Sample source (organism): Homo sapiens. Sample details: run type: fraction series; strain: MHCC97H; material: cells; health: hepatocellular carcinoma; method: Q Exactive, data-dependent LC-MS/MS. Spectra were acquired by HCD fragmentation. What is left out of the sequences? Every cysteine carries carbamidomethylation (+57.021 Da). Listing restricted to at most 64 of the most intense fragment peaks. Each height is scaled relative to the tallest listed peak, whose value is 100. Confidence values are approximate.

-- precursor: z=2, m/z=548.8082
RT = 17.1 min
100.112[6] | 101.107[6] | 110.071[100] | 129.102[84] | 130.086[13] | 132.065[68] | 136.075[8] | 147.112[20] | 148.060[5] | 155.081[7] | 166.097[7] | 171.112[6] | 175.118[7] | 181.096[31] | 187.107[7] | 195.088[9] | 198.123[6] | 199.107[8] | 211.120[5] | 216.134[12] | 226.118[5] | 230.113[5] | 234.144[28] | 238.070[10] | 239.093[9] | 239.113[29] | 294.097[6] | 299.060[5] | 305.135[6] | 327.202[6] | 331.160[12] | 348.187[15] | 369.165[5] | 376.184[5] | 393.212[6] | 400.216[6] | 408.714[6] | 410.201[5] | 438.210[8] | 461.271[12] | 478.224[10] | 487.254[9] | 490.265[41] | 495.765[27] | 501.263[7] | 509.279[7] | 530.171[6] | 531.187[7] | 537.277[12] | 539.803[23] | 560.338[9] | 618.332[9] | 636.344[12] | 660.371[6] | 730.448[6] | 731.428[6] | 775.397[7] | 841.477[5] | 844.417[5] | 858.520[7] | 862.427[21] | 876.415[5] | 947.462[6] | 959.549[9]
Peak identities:
| m/z | ion |
|---|---|
| 147.112 | y1 +K |
| 234.144 | y2 +S |
| 348.187 | y3 +N |
| 461.271 | y4 +L |
| 560.338 | y5 +V |
| 730.448 | y7 +AV |
| 959.549 | y9 +TQ |
| 239.113 | b2 +HT |
| 438.210 | b4 +QA |
| 537.277 | b5 +V |
| 636.344 | b6 +V |
| 129.102 | y1-18 |
| 130.086 | y1-17 |
| 216.134 | y2-18 |
| 331.160 | y3-17 |
| 841.477 | y8-17 |
| 618.332 | b6-18 |
| 211.120 | a2 |
| 509.279 | a5 |
| 539.803 | parent-18^2+ |
| 171.112 | int AV |
| 230.113 | int TQ |
| 327.202 | int VLN |
| 400.216 | int TQAV |
| 101.107 | imm. K |
| 110.071 | imm. H |
Likeliest peptide: HTQAVVLNSK
Conf.: 0.99
Calculated mass: 1095.6037 Da | Share of listed intensity explained: 53% | Bond coverage: 9 of 9 | Source protein: Phosphatidylinositol 4-kinase beta (PI4KB, Q9UBF8) | Protein positions: 383-392 | Taxon: Homo sapiens | Stretches of unproven order: none